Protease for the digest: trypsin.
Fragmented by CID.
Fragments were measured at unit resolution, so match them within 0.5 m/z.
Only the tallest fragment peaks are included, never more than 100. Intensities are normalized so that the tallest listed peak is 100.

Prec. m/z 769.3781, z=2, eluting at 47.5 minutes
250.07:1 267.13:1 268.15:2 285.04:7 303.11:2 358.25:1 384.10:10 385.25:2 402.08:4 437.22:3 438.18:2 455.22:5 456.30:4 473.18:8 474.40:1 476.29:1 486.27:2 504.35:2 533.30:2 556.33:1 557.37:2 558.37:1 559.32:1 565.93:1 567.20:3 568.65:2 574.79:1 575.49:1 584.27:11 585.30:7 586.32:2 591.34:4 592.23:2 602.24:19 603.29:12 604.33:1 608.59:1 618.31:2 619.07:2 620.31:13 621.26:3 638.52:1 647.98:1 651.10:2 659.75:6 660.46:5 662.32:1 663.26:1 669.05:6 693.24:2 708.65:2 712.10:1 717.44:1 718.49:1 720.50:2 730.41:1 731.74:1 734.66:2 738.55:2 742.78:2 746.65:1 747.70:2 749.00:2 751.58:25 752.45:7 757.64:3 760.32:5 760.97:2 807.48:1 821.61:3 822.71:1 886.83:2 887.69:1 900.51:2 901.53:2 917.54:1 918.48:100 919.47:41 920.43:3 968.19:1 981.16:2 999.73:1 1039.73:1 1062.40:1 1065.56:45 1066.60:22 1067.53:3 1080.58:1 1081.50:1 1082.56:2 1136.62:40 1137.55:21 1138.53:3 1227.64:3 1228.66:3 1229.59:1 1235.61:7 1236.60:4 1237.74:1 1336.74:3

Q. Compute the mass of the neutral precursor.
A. 1536.742 Da, i.e. (m/z − 1.00728) × 2.

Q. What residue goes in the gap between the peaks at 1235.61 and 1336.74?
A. Here the gap is 101.13, a match for threonine (T) with its residue mass of 101.05.

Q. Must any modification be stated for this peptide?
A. No, none.

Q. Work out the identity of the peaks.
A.
- 591.34: y5
- 720.50: y6 +E
- 918.48: y8 +PT
- 1065.56: y9 +F
- 533.30: y9^2
- 1136.62: y10 +A
- 1235.61: y11 +V
- 1336.74: y12 +T
- 669.05: y12^2
- 473.18: b5
- 620.31: b6 +F
- 285.04: b3-18
- 384.10: b4-18
- 455.22: b5-18
- 602.24: b6-18
- 592.23: y5 M+1
- 621.26: b6 M+1
- 919.47: y8 M+1
- 1066.60: y9 M+1
- 1137.55: y10 M+1
- 1236.60: y11 M+1

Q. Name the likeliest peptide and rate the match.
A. NSTVAFPTEDTLSR
P(correct): 99%

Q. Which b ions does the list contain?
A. b5 and b6.

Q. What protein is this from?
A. Spermidine/putrescine transport system permease protein (SAMN02745229_00526, A0A1M5T9C5, Butyrivibrio fibrisolvens), residues 587 to 600.